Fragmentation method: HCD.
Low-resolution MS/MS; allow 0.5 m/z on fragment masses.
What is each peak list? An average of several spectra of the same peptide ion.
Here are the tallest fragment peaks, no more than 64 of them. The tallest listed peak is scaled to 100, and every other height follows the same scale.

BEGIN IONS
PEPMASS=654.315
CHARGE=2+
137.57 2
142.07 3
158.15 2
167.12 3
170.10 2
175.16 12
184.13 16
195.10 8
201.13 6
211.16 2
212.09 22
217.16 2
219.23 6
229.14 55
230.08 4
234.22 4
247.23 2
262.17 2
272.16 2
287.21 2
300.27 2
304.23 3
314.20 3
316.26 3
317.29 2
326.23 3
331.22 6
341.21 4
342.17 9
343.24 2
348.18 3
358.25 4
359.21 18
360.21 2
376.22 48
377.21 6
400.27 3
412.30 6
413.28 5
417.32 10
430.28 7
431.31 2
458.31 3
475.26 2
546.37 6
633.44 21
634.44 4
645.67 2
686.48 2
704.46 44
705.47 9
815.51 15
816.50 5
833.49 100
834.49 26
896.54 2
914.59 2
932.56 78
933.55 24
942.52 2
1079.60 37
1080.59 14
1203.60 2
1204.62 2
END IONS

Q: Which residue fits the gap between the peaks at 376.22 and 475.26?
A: Subtraction gives 99.04, which matches the residue mass of valine (V) (99.07).

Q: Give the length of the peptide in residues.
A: Number of residues: 11.

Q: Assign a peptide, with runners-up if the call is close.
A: NNFVEASELER (99%)

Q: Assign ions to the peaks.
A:
- 158.15: y1-NH3
- 175.16: y1
- 201.13: a2
- 211.16: b2-H2O
- 212.09: b2-NH3
- 229.14: b2
- 287.21: y2-NH3
- 304.23: y2
- 348.18: a3
- 358.25: b3-H2O
- 359.21: b3-NH3
- 360.21: b3-NH3 13C
- 376.22: b3
- 377.21: b3 13C
- 400.27: y3-NH3
- 417.32: y3
- 458.31: b4-NH3
- 475.26: b4
- 546.37: y4
- 633.44: y5
- 634.44: y5 13C
- 686.48: y6-H2O
- 704.46: y6
- 705.47: y6 13C
- 815.51: y7-H2O
- 833.49: y7
- 834.49: y7 13C
- 914.59: y8-H2O
- 932.56: y8
- 933.55: y8 13C
- 1079.60: y9
- 1080.59: y9 13C

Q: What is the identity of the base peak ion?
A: The m/z 833.49 peak is y7, meaning the last 7 residues (EASELER), charge 1+.

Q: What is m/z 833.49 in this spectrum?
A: m/z 833.49, ion y7, the last 7 residues (EASELER), charge 1+.